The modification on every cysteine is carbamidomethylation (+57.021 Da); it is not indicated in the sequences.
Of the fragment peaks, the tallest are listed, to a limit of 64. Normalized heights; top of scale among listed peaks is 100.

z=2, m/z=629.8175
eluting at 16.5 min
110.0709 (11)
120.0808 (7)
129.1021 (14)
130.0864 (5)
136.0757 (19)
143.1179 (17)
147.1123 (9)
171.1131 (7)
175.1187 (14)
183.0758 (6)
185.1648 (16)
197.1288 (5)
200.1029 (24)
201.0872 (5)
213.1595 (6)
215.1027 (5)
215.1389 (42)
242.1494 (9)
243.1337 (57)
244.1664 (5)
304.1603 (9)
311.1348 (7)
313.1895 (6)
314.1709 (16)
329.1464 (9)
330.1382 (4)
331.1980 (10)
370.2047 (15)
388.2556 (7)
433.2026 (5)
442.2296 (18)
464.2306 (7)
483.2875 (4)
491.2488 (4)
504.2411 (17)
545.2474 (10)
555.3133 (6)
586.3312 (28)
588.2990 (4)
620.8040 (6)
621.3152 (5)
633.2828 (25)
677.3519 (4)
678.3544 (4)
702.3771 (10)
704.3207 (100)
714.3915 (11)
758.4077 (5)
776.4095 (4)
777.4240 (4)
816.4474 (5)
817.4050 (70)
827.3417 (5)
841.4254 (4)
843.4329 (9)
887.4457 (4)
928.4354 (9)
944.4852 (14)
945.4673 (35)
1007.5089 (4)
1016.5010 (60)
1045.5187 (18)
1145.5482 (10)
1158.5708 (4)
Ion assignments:
m/z 175.1187: y1
m/z 183.0758: internal-EA-H2O
m/z 200.1029: internal-AQ
m/z 201.0872: internal-EA
m/z 215.1389: a2
m/z 242.1494: internal-QI
m/z 243.1337: b2
m/z 304.1603: y2
m/z 311.1348: internal-EAQ-H2O
m/z 313.1895: internal-AQI
m/z 314.1709: b3
m/z 329.1464: internal-EAQ
m/z 433.2026: y3
m/z 442.2296: b4
m/z 464.2306: y8-H2O++
m/z 504.2411: y4
m/z 555.3133: b5
m/z 633.2828: y5
m/z 704.3207: y6
m/z 817.4050: y7
m/z 928.4354: y8-NH3
m/z 945.4673: y8
m/z 1016.5010: y9
m/z 1145.5482: y10
Plausible peptides:
1) LEAQIAEAEER (secure, 99%)
Modified residues: none
Monoisotopic mass: 1257.6201 Da
Error: +0.3 ppm
Bond coverage: 10 of 10
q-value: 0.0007
Observed mass: 1257.620 Da

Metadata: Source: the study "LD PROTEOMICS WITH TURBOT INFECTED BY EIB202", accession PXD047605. Species of origin: Scophthalmus maximus. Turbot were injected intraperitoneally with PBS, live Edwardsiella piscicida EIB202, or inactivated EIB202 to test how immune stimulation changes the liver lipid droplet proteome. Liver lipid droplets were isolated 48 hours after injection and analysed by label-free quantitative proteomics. Conditions of this sample: material: liver lipid droplets; time: 48 hours post-injection; treatment: PBS injection (control). Cleavage enzyme: trypsin. Instrument: Q Exactive HF; fragmentation: HCD.